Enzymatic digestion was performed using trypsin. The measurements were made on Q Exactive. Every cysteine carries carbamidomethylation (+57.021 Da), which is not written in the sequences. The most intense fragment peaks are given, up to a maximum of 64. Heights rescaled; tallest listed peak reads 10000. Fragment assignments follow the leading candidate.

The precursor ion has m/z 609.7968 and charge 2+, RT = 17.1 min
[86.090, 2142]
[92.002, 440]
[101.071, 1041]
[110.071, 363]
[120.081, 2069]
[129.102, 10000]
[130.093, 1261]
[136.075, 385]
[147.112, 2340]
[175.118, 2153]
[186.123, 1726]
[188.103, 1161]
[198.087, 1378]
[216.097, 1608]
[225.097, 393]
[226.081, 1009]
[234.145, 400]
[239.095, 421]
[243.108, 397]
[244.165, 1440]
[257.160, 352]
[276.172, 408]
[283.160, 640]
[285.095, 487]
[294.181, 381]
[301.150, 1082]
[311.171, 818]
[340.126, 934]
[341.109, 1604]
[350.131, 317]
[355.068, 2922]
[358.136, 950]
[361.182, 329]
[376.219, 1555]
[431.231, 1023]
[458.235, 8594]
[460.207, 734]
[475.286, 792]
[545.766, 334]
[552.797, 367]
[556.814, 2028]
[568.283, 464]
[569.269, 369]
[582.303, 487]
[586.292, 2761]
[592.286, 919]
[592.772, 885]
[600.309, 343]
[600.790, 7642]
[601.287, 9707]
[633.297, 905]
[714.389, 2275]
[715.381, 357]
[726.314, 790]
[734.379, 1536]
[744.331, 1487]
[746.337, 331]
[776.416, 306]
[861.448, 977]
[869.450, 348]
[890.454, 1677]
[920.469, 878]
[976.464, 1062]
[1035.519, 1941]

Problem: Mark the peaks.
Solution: 175.118 (y1 +R); 361.182 (y3 +GE); 458.235 (y4 +P); 586.292 (y5 +Q); 714.389 (y6 +K); 861.448 (y7 +F); 431.231 (y7^2); 545.766 (y9^2 +ND); 243.108 (b2 +QN); 358.136 (b3 +D); 633.297 (b5 +FK); 568.283 (y5-H2O); 569.269 (y5-NH3); 225.097 (b2-H2O); 226.081 (b2-NH3); 340.126 (b3-H2O); 341.109 (b3-NH3); 744.331 (b6-NH3); 101.071 (a1); 600.790 (precursor-H2O^2); 601.287 (precursor-NH3^2); 257.160 (KQ internal); 276.172 (FK internal); 120.081 (Imm-F)

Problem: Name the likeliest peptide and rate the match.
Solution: QNDFKQPGER [very high, 99%]

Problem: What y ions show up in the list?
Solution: y1, y3, y4, y5, y6, y7 and y9.